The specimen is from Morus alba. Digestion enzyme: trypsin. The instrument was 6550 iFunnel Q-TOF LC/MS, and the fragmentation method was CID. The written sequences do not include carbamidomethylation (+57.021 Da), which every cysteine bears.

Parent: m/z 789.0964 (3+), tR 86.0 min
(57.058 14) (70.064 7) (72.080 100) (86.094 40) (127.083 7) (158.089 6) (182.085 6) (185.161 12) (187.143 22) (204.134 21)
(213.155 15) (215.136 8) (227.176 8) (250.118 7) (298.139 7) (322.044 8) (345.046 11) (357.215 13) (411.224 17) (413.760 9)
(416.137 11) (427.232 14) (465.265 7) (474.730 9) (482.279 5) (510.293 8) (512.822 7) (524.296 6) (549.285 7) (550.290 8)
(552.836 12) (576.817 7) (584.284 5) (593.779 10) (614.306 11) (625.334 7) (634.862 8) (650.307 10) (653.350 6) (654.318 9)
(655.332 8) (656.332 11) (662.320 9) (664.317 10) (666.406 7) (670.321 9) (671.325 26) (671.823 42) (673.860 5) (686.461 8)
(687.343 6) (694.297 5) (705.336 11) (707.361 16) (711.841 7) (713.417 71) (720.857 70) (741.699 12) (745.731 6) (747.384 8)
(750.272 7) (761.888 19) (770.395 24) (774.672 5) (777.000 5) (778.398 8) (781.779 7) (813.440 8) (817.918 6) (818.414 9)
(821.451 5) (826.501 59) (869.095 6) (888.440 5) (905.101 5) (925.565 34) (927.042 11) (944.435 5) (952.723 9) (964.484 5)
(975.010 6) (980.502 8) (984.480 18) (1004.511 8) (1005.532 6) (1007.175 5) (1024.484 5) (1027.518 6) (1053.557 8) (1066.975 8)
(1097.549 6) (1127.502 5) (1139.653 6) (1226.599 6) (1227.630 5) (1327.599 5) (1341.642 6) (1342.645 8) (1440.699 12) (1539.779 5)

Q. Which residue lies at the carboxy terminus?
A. Lysine, i.e. K.

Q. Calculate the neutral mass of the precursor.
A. Subtract 1.00728 from the m/z and multiply the result by 3: 2364.267 Da.

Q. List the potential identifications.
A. TLTTVHEAMLEDVVLPAEIVGK - 99%

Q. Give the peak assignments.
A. P immonium 70.064, V immonium 72.080, L/I immonium 86.094, a2 187.143, y2 204.134, b2 215.136, int. PAE 298.139, y7²⁺ 357.215, int. LPAE 411.224, y8²⁺ 413.760, b8²⁺ 427.232, int. PAEIV 510.293, y10²⁺ 512.822, b10²⁺ 549.285, y12²⁺ 634.862, b6 653.350, b12-H2O²⁺ 662.320, b12²⁺ 671.325, b12²⁺+i 671.823, b13-H2O²⁺ 711.841, y7 713.417, b13²⁺ 720.857, b14²⁺ 770.395, b15-H2O²⁺ 817.918, b15-H2O²⁺+i 818.414, y8 826.501, y9 925.565, y18²⁺ 975.010, b9 984.480, b10 1097.549, y11 1139.653, b11 1226.599, b12 1341.642, b12+i 1342.645, b13 1440.699, b14 1539.779

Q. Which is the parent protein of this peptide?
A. 40S ribosomal protein S7 (L484_019950, W9R7J6, Morus notabilis), residues 118 to 139.

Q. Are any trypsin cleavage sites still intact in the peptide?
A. Missed cleavages: none.